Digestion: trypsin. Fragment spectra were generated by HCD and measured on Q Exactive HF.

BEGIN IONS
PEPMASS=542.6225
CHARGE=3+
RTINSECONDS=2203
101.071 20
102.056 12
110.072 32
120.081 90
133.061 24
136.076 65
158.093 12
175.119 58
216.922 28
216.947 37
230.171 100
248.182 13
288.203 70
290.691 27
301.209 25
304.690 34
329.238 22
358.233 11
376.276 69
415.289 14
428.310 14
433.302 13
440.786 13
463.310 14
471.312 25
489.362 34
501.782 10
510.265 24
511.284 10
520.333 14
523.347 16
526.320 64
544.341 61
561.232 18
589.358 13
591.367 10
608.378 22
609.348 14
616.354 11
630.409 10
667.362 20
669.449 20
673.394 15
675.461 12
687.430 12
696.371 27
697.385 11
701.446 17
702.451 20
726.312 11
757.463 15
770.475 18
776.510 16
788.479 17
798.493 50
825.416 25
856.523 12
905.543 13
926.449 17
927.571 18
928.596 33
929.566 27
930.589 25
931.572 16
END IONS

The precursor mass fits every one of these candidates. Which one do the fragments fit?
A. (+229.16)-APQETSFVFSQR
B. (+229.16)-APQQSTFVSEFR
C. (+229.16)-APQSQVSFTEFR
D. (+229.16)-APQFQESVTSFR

The answer is (+229.16)-APQFQESVTSFR, option D. Matching the b and y ions to the spectrum gives 3 for A, 3 for B, 3 for C and 7 for D.

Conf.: very strong, 99%
Matched peaks:
- 175.119: y1
- 510.265: y4
- 609.348: y5
- 696.371: y6
- 825.416: y7
- 301.209: b1
- 526.320: b3
- 673.394: b4
- 158.093: y1-NH3
- 101.071: Q immonium
- 102.056: E immonium
- 120.081: F immonium
- 230.171: tag ion